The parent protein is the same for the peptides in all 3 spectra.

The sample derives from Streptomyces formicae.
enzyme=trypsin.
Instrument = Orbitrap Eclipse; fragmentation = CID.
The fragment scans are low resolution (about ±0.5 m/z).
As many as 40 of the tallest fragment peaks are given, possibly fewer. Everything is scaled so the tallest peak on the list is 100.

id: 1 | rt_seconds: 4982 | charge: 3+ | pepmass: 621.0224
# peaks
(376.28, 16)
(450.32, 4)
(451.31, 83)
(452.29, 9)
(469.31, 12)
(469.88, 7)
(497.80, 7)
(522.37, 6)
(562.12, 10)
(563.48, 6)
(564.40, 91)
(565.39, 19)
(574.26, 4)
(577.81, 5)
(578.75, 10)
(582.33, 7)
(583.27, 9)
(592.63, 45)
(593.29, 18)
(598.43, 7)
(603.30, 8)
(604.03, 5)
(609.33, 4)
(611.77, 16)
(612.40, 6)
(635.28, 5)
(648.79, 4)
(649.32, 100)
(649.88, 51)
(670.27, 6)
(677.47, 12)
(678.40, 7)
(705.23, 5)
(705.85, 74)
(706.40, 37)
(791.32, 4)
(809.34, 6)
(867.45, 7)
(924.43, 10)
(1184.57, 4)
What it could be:
1. [TMTpro]-APFSC[Carbamidomethyl]GPYILK[TMTpro] - 99%
Matched peaks: 649.32 b9^2, 564.40 y2, 451.31 y1, 705.85 b10^2, 592.63 b8^2, 565.39 y2 13C, 376.28 b1, 677.47 y3, 469.31 y5^2, 924.43 b6, 452.29 y1 13C, 603.30 b3-17, 867.45 b5, 497.80 y6^2, 678.40 y3 13C, 612.40 y8-18^2, 577.81 y7^2, 1184.57 b8

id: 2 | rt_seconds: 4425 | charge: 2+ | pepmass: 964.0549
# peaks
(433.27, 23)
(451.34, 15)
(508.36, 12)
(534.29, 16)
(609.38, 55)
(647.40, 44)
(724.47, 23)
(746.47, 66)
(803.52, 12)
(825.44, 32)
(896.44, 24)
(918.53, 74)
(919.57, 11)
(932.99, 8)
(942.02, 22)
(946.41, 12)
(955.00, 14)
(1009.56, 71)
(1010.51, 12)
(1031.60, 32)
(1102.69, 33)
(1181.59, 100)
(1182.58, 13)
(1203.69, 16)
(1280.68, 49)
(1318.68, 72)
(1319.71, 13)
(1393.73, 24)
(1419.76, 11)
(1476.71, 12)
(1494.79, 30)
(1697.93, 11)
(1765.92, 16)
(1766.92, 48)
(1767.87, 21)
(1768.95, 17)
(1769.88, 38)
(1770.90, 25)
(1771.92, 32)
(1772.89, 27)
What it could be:
1. [TMTpro]-QTLVGDLATDTGK[TMTpro] - 99%
Matched peaks: 1181.59 y9, 918.53 b6, 1318.68 b10, 1009.56 y7, 746.47 b4, 609.38 y3, 1280.68 y10, 647.40 b3, 1102.69 b8, 825.44 y5, 1031.60 b7, 1494.79 y12, 896.44 y6, 1393.73 y11, 433.27 b1, 724.47 y4, 1203.69 b9, 534.29 b2, 451.34 y1, 955.00 parent-18^2, 1182.58 y9 13C, 1319.71 b10 13C, 1010.51 y7 13C, 508.36 y2, 803.52 b5, 1476.71 b12, 1419.76 b11, 919.57 b6 13C

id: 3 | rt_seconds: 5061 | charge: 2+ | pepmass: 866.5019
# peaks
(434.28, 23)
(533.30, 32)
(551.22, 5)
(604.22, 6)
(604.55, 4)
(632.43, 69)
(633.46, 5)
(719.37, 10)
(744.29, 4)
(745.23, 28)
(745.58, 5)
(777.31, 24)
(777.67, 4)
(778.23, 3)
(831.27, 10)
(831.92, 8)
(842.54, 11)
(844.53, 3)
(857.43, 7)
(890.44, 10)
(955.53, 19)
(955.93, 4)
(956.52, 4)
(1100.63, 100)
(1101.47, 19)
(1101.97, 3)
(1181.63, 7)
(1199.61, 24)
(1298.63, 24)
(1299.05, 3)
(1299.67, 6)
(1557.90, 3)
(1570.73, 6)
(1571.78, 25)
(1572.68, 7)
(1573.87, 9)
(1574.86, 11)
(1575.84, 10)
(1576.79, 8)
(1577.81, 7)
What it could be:
1. [TMTpro]-EVVPIIPETFQR - 99%
Matched peaks: 1100.63 y9, 632.43 b3, 533.30 b2, 777.31 y6, 1298.63 y11, 1199.61 y10, 434.28 b1, 955.53 b6, 1101.47 y9 13C, 842.54 b5, 890.44 y7, 857.43 parent-18^2, 604.22 a3, 551.22 y4, 633.46 b3 13C, 1557.90 b11

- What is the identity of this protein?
  ABC transport protein BldKB (KY5_5222c, A0A291QEL2).

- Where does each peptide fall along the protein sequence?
  QTLVGDLATDTGK (116-128), APFSCGPYILK (248-258), EVVPIIPETFQR (553-564).

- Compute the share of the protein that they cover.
  Sequence coverage: 36/594 residues, 6%.